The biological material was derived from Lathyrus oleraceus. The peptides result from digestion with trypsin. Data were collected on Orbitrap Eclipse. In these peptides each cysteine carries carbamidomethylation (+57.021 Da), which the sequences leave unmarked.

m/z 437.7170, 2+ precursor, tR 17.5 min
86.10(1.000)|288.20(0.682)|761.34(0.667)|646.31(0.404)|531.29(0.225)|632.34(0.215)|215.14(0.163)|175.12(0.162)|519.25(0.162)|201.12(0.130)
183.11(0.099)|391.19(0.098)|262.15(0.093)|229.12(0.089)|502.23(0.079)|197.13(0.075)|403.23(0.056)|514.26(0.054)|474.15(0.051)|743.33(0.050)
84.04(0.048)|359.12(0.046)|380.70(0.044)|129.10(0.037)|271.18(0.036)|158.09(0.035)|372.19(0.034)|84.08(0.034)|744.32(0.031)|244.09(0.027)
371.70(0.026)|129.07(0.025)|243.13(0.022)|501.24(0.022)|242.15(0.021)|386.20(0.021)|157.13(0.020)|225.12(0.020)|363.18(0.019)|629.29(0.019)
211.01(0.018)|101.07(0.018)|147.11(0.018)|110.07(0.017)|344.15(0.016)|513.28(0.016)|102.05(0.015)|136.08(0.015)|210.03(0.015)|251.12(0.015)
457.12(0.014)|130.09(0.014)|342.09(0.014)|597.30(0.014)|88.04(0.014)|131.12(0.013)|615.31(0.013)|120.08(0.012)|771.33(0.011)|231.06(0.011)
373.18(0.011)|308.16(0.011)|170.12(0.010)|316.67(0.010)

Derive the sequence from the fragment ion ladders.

The precursor is at m/z 437.7170, its charge is 2+, and its neutral mass is 873.419 Da.

y series from the C-terminal end, starting value H2O + H+ (19.018):
y1 175.12: +156.10 = R
y2 288.20: +113.08 = L/I
y3 403.23: +115.03 = D
y4 531.29: +128.06 = Q
y5 646.31: +115.02 = D
y6 761.34: +115.03 = D
From the final y ion to the full peptide (MH+): 113.09 = L/I

b ladder as read from the N-terminus, with a proton (1.007) as the base:
b2 229.12: +228.11 = perhaps D + L/I, or E + V, or M + P (order unknown)
b3 344.15: +115.03 = D

For the matched peptide, IDDQDIR, the calculated mass is 873.419 Da. Caveat: nothing in these steps tells L from I.

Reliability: near certain
Assignments: Q-NH3 immonium 84.04, L/I immonium 86.10, D immonium 88.04, Q immonium 101.07, y1-NH3 158.09, y1 175.12, a2 201.12, b2 229.12, internal DD 231.06, internal DQ 244.09, y2-NH3 271.18, y2 288.20, b3 344.15, internal DDQ 359.12, y3-NH3 386.20, y3 403.23, internal DDQD 474.15, y4-H2O 513.28, y4-NH3 514.26, y4 531.29, y5-NH3 629.29, y5 646.31, y6-H2O 743.33, y6-NH3 744.32, y6 761.34